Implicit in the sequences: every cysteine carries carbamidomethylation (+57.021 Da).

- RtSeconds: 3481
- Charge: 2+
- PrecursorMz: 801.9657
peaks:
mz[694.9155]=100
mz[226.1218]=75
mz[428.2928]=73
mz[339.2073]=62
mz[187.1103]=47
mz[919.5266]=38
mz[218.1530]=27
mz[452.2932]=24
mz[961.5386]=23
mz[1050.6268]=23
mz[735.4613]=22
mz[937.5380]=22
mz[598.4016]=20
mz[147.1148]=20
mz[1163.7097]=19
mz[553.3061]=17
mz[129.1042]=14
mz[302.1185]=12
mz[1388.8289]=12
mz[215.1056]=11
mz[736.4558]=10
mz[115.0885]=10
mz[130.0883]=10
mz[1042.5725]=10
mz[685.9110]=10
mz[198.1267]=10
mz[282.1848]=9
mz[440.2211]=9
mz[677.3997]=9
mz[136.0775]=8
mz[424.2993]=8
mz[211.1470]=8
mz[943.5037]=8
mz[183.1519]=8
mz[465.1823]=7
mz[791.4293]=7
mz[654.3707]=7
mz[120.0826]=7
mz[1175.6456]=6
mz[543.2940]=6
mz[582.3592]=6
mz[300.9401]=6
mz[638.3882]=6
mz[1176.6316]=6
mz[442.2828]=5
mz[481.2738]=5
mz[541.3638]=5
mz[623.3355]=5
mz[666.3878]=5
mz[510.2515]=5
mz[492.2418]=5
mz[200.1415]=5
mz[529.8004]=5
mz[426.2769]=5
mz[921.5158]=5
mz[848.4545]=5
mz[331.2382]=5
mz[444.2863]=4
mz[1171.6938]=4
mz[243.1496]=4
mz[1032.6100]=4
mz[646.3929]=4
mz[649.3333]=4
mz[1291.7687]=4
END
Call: DVPQLIW[+15.9949]HGLPLAK - fairly confident
Mods: oxidation on W7 | Calculated monoisotopic mass: 1601.8930 Da | Intensity explained: 73% | Cleavages seen: 11 of 13 | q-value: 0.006 | Neutral mass: 1601.917 Da
Annotation: 129.1042 = y1-H2O | 130.0883 = y1-NH3 | 147.1148 = y1 | 183.1519 = internal LP-CO | 187.1103 = a2 | 198.1267 = internal PQ-CO | 200.1415 = y2-H2O | 211.1470 = internal LP | 215.1056 = b2 | 218.1530 = y2 | 226.1218 = internal PQ | 282.1848 = internal PLA | 331.2382 = y3 | 339.2073 = internal PQL | 428.2928 = y4 | 440.2211 = b4 | 452.2932 = internal PQLI | 510.2515 = internal IW[+15.9949]HG | 553.3061 = b5 | 582.3592 = y10 2+ | 598.4016 = y6 | 646.3929 = y11 2+ | 654.3707 = internal PQLIW[+15.9949] | 666.3878 = b6 | 694.9155 = y12 2+ | 735.4613 = y7 | 791.4293 = internal PQLIW[+15.9949]H | 937.5380 = y8 | 1050.6268 = y9 | 1163.7097 = y10 | 1175.6456 = b10 | 1291.7687 = y11 | 1388.8289 = y12

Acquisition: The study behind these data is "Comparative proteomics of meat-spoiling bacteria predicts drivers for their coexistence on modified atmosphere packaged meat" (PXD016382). Recorded for this sample: material: bacterial cells; medium: meat simulation medium; time: exponential growth phase. The digestion used trypsin. The instrument was Q Exactive HF-X, and the fragmentation method was HCD.